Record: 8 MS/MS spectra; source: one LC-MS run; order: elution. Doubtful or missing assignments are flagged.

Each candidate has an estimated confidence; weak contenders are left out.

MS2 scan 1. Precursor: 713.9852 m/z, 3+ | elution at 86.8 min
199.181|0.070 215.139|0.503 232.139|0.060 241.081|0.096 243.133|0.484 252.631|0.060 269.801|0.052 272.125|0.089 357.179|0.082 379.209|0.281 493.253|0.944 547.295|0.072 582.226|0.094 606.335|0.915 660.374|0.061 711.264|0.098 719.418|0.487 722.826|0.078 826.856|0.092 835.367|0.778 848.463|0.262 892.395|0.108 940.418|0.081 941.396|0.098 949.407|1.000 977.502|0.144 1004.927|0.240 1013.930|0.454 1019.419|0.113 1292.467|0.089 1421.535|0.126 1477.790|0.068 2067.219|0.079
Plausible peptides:
1. IENNPEGEEEEELINFGR with a sodium ion in place of a proton (+21.982 Da) (unlocalised), fairly high
Fragment annotation: 232.14 [y2], 379.21 [y3], 493.25 [y4], 606.34 [y5], 719.42 [y6], 848.46 [y7], 977.50 [y8], 835.37 [y14++], 892.40 [y15++], 949.41 [y16++], 1013.93 [y17++], 243.13 [b2], 357.18 [b3], 1292.47 [b11], 1421.54 [b12], 826.86 [y14-NH3++], 940.42 [y16-H2O++], 1004.93 [y17-H2O++], 215.14 [a2]

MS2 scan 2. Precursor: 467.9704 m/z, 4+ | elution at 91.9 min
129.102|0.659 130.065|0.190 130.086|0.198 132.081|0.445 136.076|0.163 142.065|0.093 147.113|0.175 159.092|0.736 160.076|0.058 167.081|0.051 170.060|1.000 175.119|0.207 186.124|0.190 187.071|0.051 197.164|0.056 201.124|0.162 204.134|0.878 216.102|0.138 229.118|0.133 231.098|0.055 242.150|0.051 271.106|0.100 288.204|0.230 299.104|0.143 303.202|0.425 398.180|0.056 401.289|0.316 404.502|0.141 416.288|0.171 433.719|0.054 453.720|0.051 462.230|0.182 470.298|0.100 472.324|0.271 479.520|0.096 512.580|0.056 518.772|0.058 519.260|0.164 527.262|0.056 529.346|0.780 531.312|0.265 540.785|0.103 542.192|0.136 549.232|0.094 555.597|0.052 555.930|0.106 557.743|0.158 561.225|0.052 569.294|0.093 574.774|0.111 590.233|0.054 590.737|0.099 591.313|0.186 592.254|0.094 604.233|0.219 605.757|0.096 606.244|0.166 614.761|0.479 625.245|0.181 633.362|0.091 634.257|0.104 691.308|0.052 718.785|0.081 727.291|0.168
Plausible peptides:
1. WEEGGETLTPSLDLVGK + a calcium ion in place of two protons (+37.947 Da) (site open), low
Fragment annotation: 147.11 [y1], 204.13 [y2], 303.20 [y3], 416.29 [y4], 433.72 [y8++], 540.79 [y10++], 591.31 [y11++], 129.10 [y1-H2O], 130.09 [y1-NH3], 186.12 [y2-H2O], 159.09 [Imm-W]

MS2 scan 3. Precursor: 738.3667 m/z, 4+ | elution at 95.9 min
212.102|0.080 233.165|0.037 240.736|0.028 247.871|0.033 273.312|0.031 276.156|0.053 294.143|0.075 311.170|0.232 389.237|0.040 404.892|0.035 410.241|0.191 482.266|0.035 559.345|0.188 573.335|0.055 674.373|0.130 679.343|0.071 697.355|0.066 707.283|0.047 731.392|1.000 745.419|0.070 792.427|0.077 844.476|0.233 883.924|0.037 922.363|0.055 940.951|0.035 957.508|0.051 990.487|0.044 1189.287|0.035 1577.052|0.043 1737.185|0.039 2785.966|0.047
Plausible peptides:
1. NPVVGETIFIDPGHGDQDSGAIGN(deam)GLLEK, fairly high
Theoretical neutral mass: 2949.4356 Da
Fragment annotation: 276.16 [y2], 389.24 [y3], 559.35 [y5], 674.37 [y6], 731.39 [y7], 844.48 [y8], 212.10 [b2], 311.17 [b3], 410.24 [b4], 697.36 [b7], 957.51 [b9], 294.14 [b3-NH3], 679.34 [b7-H2O], 792.43 [b8-H2O]

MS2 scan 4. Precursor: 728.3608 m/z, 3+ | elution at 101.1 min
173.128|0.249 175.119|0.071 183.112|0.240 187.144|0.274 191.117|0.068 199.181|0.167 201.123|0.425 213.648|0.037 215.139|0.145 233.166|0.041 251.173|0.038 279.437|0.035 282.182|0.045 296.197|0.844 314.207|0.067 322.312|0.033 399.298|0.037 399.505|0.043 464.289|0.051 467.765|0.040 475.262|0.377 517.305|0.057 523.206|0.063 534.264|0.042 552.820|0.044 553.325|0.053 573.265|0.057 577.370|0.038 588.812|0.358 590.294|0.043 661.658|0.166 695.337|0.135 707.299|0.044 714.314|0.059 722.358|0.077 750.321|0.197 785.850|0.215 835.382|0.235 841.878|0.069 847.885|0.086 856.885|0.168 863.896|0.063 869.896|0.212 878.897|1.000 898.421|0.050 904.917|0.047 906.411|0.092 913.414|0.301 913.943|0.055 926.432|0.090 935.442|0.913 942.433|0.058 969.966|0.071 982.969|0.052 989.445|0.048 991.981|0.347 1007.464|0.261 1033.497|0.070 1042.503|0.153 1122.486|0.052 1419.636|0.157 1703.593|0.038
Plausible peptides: none found

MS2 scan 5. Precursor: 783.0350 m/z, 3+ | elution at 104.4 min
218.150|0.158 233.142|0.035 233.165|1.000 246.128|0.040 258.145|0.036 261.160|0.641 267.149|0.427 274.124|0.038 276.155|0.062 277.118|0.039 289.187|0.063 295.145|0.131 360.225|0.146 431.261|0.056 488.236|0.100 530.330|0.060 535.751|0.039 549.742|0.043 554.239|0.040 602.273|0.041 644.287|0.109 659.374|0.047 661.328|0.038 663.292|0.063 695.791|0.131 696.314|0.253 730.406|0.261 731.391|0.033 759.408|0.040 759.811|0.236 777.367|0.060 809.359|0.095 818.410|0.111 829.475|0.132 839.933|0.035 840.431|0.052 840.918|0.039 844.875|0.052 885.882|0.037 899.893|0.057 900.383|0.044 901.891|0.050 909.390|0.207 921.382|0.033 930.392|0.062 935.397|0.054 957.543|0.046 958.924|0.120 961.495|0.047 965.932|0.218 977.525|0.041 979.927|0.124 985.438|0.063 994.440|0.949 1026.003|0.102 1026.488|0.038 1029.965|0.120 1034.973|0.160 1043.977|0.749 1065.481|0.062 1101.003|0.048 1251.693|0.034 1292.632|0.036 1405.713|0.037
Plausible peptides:
1. FIVGPC(cam)AVESYEQVAEVAAAAK and a calcium ion in place of two protons (+37.947 Da), position not fixed by the fragments, fairly high
Fragment annotation: 218.15 [y2], 289.19 [y3], 431.26 [y5], 530.33 [y6], 659.37 [y7], 730.41 [y8], 829.48 [y9], 957.54 [y10], 965.93 [y18++], 994.44 [y19++], 663.29 [y19+++], 1043.98 [y20++], 261.16 [b2], 360.23 [b3], 985.44 [y19-H2O++], 1034.97 [y20-H2O++], 233.17 [a2], 777.37 [precursor-NH3+++]

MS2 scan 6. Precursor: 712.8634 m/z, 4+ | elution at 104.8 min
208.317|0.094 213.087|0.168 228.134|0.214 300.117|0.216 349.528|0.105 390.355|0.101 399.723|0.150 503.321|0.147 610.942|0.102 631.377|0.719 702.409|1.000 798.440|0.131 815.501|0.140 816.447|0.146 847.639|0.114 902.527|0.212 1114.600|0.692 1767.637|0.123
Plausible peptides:
1. LNLSTSTVYVSN(deam)GFSYPDSIAGATLAAK, medium
2. LNLSTSTVYVSNGFSYPDSIAGATLAAK as its M+1 isotope, very low
Fragment annotation, taking the likeliest candidate: 503.32 [y5], 631.38 [y7], 702.41 [y8], 815.50 [y9], 902.53 [y10], 1114.60 [y12], 228.13 [b2], 816.45 [b8], 798.44 [b8-H2O], 213.09 [internal PD], 300.12 [internal PDS]

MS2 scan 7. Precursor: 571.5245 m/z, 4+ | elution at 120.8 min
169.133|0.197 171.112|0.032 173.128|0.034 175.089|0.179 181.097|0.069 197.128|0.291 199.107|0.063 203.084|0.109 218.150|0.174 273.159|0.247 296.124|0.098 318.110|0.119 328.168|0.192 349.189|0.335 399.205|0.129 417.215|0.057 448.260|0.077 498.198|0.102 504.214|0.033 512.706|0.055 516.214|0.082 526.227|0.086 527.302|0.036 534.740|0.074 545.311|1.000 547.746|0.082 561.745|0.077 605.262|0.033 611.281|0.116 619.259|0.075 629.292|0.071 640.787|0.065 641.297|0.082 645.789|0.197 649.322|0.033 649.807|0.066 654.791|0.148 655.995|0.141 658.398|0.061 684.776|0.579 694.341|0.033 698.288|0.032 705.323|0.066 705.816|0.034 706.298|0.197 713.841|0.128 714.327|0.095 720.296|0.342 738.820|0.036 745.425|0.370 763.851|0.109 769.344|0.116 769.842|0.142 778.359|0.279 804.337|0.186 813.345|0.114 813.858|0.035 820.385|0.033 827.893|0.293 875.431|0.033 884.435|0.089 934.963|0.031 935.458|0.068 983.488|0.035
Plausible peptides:
1. MADPTIVEEVMNAVSIPVMAK, carrying a calcium ion in place of two protons (+37.947 Da) at an undetermined site, fairly high
Fragment annotation: 218.15 [y2], 349.19 [y3], 448.26 [y4], 545.31 [y5], 273.16 [y5++], 658.40 [y6], 745.43 [y7], 713.84 [y13++], 778.36 [y14++], 827.89 [y15++], 884.44 [y16++], 934.96 [y17++], 983.49 [y18++], 203.08 [b2], 318.11 [b3], 516.21 [b5], 629.29 [b6], 705.32 [y13-NH3++], 769.34 [y14-H2O++], 769.84 [y14-NH3++], 875.43 [y16-H2O++], 498.20 [b5-H2O], 611.28 [b6-H2O], 175.09 [a2], 169.13 [internal PV-CO], 171.11 [internal AV], 181.10 [internal PT-H2O], 197.13 [internal PV], 199.11 [internal PT], 328.17 [internal PVM], 399.21 [internal PVMA], 935.46 [y17++ 13C]

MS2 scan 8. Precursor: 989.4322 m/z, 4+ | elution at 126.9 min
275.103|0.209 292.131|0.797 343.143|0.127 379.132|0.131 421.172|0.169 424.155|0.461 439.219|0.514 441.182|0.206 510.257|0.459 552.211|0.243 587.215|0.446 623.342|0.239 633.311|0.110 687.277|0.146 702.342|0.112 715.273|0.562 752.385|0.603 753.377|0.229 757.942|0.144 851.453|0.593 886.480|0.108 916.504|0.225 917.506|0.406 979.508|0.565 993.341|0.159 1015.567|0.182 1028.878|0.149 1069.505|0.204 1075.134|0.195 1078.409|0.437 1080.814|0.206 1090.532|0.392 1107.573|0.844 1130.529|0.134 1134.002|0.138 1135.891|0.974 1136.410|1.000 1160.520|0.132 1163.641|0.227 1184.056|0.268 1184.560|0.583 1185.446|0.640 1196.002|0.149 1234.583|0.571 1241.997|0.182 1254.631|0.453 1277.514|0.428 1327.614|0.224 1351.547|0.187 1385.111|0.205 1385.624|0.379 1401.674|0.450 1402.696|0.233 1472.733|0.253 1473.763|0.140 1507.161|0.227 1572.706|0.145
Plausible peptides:
1. MEYQYPMNEDWTTEEAVDVIAFFQQVELAYEK with a calcium ion in place of two protons (+37.947 Da) (unlocalised), fairly high
Fragment annotation: 439.22 [y3], 510.26 [y4], 623.34 [y5], 752.39 [y6], 851.45 [y7], 979.51 [y8], 1107.57 [y9], 1254.63 [y10], 1472.73 [y12], 1184.06 [y20++], 1234.58 [y21++], 1327.61 [y22++], 1385.11 [y23++], 424.16 [b3], 552.21 [b4], 715.27 [b5], 1090.53 [y9-NH3], 687.28 [a5], 343.14 [internal PMN], 421.17 [internal EYQ], 587.22 [internal PMNED], 1184.56 [y20++ 13C], 1385.62 [y23++ 13C]

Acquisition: The study covers Escherichia coli and Bacillus subtilis subsp. subtilis 6051-HGW. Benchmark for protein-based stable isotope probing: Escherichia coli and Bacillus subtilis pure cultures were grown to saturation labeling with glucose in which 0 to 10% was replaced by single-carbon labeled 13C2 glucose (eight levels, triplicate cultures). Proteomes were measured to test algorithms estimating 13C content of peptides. Conditions of this sample: strain: ATCC 6051; material: cells; medium: Bacillus minimal medium with glucose; treatment: glucose-2-13C labeling; dose: 0% 13C2 glucose (natural abundance). Cleavage enzyme: trypsin. Spectra from Q Exactive Plus, fragmentation method HCD.